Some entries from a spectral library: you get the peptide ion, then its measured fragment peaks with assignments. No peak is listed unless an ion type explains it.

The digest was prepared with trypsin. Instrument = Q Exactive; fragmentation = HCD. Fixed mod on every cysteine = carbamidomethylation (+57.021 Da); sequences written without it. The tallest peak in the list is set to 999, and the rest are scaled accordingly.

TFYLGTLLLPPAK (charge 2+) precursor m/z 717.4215
120.081|133 imm F
129.102|37 y1-H2O
136.076|239 imm Y
147.113|40 y1
200.139|37 y2-H2O
215.139|48 internal TL
221.129|582 a2
249.125|457 b2
249.160|77 internal YL-CO
266.151|25 internal PPA
277.155|43 internal YL
311.140|23 internal FY
315.203|74 y3
385.247|33 internal LGTL
394.245|44 y4-H2O
412.190|225 b3
412.258|999 y4
525.343|87 y5
638.425|62 y6
751.512|51 y7
778.417|36 b7-H2O
852.558|71 y8
891.498|37 b8-H2O
909.578|294 y9
1022.662|158 y10
1185.726|123 y11
Confidence in the match: 0.90

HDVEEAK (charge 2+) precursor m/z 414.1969
72.082|39 imm V
84.081|223 imm K-NH3
101.108|31 imm K
102.056|55 imm E
110.072|999 imm H
129.102|432 y1-H2O
130.086|220 y1-NH3
147.113|349 y1
200.140|54 y2-H2O
201.124|29 y2-NH3
218.150|531 y2
235.083|46 b2-H2O
253.093|331 b2
259.092|11 internal EE
324.165|25 a3
329.183|50 y3-H2O
334.150|48 b3-H2O
344.143|11 internal DVE
347.194|54 y3
352.161|107 b3
358.161|12 internal VEE
405.191|141 precursor-H2O++
463.195|16 b4-H2O
473.188|36 internal DVEE
476.234|27 y4
481.204|143 b4
575.302|169 y5
610.247|252 b5
653.291|28 a6
663.272|11 b6-H2O
681.283|76 b6
690.329|221 y6
Confidence in the match: 0.90